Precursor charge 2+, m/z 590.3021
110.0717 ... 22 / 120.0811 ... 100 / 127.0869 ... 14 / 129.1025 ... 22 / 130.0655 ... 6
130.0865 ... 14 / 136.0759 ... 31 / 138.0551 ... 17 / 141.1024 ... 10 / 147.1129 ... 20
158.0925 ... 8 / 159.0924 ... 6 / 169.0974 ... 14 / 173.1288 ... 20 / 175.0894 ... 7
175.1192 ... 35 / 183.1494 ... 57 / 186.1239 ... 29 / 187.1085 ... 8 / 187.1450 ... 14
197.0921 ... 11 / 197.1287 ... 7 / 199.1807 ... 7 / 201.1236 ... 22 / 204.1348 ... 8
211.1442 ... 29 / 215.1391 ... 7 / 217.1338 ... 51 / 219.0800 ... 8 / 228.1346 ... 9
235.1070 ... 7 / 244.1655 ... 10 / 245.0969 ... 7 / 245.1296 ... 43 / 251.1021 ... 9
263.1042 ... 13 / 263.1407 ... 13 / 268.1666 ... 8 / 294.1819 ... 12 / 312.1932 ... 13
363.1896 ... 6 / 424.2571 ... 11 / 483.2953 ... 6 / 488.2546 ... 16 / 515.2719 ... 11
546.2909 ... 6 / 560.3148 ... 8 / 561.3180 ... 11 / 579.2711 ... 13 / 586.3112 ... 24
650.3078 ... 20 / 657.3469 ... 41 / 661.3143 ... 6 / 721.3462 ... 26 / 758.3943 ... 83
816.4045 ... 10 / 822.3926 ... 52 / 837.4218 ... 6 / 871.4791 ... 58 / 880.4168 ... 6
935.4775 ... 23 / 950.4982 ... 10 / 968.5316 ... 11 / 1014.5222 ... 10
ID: FPLTAAWM(ox)AR
Chance of being right: 99%
PTMs: oxidation on M8 | Molecular formula: C55H82N14O13S | Theoretical neutral mass: 1178.5907 Da | Backbone bonds with an ion: 6 of 9 | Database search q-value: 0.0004 | Measured neutral mass: 1178.590 Da
Peak identities: 175.1192 (y1), 579.2711 (y4), 650.3078 (y5), 721.3462 (y6), 822.3926 (y7), 935.4775 (y8), 245.1296 (b2), 158.0925 (y1-NH3), 515.2719 (y4-CH4SO), 586.3112 (y5-CH4SO), 657.3469 (y6-CH4SO), 758.3943 (y7-CH4SO), 871.4791 (y8-CH4SO), 968.5316 (y9-CH4SO), 1014.5222 (y9-H2O), 217.1338 (a2), 294.1819 (int(PLT-H2O)), 312.1932 (int(PLT)), 120.0811 (F immonium), 159.0924 (W immonium)

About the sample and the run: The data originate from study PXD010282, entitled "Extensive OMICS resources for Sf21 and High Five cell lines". The study covers Spodoptera frugiperda and Trichoplusia ni. Experimental condition: strain: Sf21; material: cells; extract: tryptic peptides, high pH reversed-phase prefractionated; method: MaxQuant Andromeda peak list, HCD FTMS. Proteins were subjected to digestion with trypsin. Processing: isotope clusters collapsed and converted to charge 1; other peaks left as measured.